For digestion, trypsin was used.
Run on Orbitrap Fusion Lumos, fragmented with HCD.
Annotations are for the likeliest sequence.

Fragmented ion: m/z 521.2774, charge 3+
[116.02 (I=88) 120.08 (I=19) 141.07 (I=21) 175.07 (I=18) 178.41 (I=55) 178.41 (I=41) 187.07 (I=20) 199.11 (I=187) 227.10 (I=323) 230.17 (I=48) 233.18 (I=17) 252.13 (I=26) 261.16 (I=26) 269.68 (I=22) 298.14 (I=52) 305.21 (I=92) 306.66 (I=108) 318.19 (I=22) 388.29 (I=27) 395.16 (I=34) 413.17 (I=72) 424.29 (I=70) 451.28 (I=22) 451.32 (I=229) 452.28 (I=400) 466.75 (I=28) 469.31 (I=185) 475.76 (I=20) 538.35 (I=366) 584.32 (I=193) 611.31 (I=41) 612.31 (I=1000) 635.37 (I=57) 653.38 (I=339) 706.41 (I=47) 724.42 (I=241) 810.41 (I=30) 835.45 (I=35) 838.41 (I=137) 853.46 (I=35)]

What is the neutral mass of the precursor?
1560.810 Da, calculated as (m/z − 1.00728) × 3.

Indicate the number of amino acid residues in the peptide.
8 amino acid residues.

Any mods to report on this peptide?
Yes; a TMTpro tag on the N-terminus, carbamidomethylation on C2 and a TMTpro tag on K8.

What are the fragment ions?
451.32 y(1)+ +K(+304.21), 538.35 y(2)+ +S, 269.68 y(2)++, 653.38 y(3)+ +D, 724.42 y(4)+ +A, 853.46 y(5)+ +E, 475.76 y(6)++ +P, 452.28 b(1)+ +(+304.21)-F, 612.31 b(2)+ +C(+57.02), 838.41 b(4)+ +PE, 635.37 y(3)-H2O+, 318.19 y(3)-H2O++, 706.41 y(4)-H2O+, 835.45 y(5)-H2O+, 466.75 y(6)-H2O++, 424.29 a(1)+, 584.32 a(2)+, 810.41 a(4)+, 187.07 internal-AD, 199.11 internal-PE-CO, 227.10 internal-PE, 298.14 internal-PEA, 413.17 internal-PEAD, 120.08 Imm-F, 305.21 cleaved tag

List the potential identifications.
(+304.21)-FC(+57.02)PEADSK(+304.21)
How sure: high

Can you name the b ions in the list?
b1, b2 and b4.

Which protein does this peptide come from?
Golgi apparatus protein 1 (GLG1, Q92896), residues 891 to 898.

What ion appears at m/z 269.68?
For m/z 269.68, the assignment is y(2)++: the last 2 residues (SK), charge 2+.